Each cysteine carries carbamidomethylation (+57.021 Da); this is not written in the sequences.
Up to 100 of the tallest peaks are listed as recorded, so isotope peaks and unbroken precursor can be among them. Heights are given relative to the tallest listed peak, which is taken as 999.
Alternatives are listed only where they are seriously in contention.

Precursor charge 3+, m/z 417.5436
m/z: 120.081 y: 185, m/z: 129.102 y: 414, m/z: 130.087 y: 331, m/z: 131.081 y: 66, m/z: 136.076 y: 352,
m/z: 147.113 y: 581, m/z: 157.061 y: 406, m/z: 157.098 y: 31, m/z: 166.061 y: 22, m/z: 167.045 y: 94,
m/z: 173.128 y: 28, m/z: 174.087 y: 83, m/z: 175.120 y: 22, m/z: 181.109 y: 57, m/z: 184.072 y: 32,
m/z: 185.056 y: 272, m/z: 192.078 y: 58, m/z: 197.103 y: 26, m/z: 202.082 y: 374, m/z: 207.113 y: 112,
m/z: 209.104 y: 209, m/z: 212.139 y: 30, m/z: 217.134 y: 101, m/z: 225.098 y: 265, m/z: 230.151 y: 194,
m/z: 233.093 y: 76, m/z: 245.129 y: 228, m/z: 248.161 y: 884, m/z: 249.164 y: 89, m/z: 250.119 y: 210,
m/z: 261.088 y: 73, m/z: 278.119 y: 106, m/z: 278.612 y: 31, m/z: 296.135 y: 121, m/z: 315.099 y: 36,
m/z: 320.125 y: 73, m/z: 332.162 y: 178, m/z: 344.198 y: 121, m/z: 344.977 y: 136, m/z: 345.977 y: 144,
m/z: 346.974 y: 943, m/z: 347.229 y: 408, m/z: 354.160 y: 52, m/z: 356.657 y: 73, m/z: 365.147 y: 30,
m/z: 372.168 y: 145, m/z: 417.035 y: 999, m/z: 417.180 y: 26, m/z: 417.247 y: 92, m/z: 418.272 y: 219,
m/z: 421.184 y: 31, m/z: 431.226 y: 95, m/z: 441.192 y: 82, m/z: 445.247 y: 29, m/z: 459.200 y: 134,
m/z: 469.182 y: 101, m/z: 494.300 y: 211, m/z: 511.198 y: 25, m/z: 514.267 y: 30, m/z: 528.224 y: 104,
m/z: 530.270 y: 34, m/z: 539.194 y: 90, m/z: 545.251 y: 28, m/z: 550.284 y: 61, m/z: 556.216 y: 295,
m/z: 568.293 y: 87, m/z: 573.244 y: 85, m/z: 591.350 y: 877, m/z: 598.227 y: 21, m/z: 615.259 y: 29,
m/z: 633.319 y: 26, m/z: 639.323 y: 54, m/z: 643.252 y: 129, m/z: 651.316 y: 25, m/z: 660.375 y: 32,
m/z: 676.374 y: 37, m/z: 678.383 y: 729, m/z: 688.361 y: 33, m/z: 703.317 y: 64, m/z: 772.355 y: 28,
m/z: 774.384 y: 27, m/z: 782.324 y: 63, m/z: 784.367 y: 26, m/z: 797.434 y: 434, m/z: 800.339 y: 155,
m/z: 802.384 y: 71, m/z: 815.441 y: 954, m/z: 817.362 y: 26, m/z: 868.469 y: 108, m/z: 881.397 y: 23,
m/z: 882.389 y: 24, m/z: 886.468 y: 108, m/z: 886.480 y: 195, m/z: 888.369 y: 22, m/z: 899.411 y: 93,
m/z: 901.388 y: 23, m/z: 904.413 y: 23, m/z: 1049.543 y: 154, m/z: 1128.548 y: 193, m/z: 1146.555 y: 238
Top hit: SNYAHSPFVTK
Reliability: 99%
Mods: none | Chemical formula: C57H83N15O17 | Calculated mass: 1249.6091 Da | Mass error: -0.1 ppm | Intensity explained: 64% | Backbone bonds with an ion: 9 of 10
What each peak is: {"120.08": "imm(F)", "129.10": "y1-H2O", "130.09": "y1-NH3", "136.08": "imm(Y)", "147.11": "y1", "174.09": "a2", "181.11": "internal AH-CO", "184.07": "b2-H2O", "185.06": "b2-NH3", "197.10": "internal HS-CO", "202.08": "b2", "209.10": "internal AH", "217.13": "internal PF-CO", "225.10": "internal HS", "230.15": "y2-H2O", "245.13": "internal PF", "248.16": "y2", "249.16": "y2 13C", "278.12": "b5-H2O 2+", "278.61": "b5-NH3 2+", "296.14": "internal AHS", "332.16": "internal SPF", "344.20": "internal PFV", "347.23": "y3", "365.15": "b3", "372.17": "internal YAH", "431.23": "internal SPFV", "445.25": "internal PFVT", "459.20": "internal YAHS", "494.30": "y4", "545.25": "a5", "556.22": "b5-NH3", "573.24": "b5", "591.35": "y5", "643.25": "b6-NH3", "660.38": "y6-H2O", "678.38": "y6", "797.43": "y7-H2O", "815.44": "y7", "868.47": "y8-H2O", "886.48": "y8", "1049.54": "y9", "1146.56": "y10-NH3"}

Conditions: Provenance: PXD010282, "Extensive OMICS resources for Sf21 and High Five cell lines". The study's record names Spodoptera frugiperda and Trichoplusia ni. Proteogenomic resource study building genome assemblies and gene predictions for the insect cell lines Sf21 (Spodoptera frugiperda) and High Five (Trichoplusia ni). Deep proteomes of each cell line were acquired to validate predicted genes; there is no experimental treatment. Recorded for this sample: strain: High Five; material: cells; extract: tryptic peptides, high pH reversed-phase prefractionated; method: MaxQuant Andromeda peak list, HCD FTMS. Protein digestion was performed with trypsin. Fragment peaks have been charge-reduced to 1+ wherever their charge could be determined.